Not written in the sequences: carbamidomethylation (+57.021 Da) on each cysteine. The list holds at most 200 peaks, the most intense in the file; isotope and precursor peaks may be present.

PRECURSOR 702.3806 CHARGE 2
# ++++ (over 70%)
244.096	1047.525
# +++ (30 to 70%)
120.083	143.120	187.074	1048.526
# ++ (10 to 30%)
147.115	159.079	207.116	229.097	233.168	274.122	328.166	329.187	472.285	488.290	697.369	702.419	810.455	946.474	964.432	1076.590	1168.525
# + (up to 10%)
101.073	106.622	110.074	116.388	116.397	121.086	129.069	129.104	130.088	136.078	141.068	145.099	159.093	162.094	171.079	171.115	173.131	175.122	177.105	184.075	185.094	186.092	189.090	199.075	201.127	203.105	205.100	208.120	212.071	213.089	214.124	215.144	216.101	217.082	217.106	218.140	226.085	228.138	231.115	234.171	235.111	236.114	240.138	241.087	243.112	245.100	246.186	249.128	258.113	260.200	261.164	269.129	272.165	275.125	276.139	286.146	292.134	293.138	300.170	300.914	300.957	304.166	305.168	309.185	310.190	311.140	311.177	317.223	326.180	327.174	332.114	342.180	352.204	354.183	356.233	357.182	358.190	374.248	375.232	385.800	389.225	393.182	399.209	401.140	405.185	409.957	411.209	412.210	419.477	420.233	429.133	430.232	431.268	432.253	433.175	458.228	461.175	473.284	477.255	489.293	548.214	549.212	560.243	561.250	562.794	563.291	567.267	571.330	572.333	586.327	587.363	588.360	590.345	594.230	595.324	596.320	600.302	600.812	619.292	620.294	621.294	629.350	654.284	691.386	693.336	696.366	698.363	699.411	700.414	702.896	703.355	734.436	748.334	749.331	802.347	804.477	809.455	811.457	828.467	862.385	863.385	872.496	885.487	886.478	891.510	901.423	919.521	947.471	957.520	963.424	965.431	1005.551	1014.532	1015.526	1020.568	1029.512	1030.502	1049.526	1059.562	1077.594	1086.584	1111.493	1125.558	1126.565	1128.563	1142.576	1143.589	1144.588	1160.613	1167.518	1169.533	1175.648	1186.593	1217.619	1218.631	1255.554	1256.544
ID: NNVANSLTIGCLK (high, 90%)
Modifications: only the fixed ones; Calculated mass: 1402.7238 Da; Mass error: +16.2 ppm; Cleavages seen: 11 of 12; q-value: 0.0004; Measured neutral mass: 1402.747 Da; Order taken from the database: none
Explained peaks:
- 129.104: y(1)-18
- 130.088: y(1)-17
- 147.115: y(1)
- 212.071: b(2)-17
- 229.097: b(2)
- 260.200: y(2)
- 300.170: a(3)
- 311.140: b(3)-17
- 328.166: b(3)
- 399.209: b(4)
- 420.233: y(3)
- 477.255: y(4)
- 590.345: y(5)
- 691.386: y(6)
- 804.477: y(7)
- 891.510: y(8)
- 1005.551: y(9)
- 1059.562: y(10)-17
- 1076.590: y(10)
- 1077.594: y(10) iso1
- 1175.648: y(11)
Likely co-fragmented peptide: LFQEGELNPDLK [z=2] - b(2) 261.164, b(3) 389.225, y(4) 472.285, y(5) 586.327, y(6) 699.411, y(10) 1142.576

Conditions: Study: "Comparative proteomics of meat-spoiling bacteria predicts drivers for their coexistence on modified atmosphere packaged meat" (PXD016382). Experimental condition: material: bacterial cells; medium: meat simulation medium; time: exponential growth phase. Enzymatic digestion was performed using trypsin. The mass spectrometer used was Q Exactive HF-X, with HCD as the fragmentation method.